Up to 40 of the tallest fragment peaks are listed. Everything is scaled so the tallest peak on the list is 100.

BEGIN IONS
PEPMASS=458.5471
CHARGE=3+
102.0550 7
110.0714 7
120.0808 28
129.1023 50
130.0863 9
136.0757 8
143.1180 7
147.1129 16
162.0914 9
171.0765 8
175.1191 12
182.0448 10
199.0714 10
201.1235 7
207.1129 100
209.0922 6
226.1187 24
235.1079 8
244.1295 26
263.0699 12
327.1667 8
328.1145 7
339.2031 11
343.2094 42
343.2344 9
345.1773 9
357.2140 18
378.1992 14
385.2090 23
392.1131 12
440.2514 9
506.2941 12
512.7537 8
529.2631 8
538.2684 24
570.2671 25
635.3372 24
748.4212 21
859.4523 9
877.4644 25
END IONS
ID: SFDM[+15.9949]EIEKGSSK (confidence 99%)
PTMs: oxidation on M4
Theoretical neutral mass: 1372.6180 Da
Precursor mass error: +1.0 ppm
Share of listed intensity explained: 59%
Cleavages seen: 8 of 11
Neutral mass: 1372.619 Da
Peak labels: imm(E) 102.06; imm(F) 120.08; y1-18 129.10; y1-17 130.09; y1 147.11; a2 207.11; b2 235.11; internal DM[+15.9949] 263.07; y4 378.20; internal DM[+15.9949]E 392.11; y5 506.29; y9^2 512.75; y10-64^2 538.27; y10^2 570.27; y6 635.34; y7 748.42; y8-18 859.45; y8 877.46

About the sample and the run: The sample was sourced from Borreliella burgdorferi. The sample: run type: fraction series; strain: B31-5A4; extract: total proteome, high pH reversed-phase fractionation; fraction: fraction 9.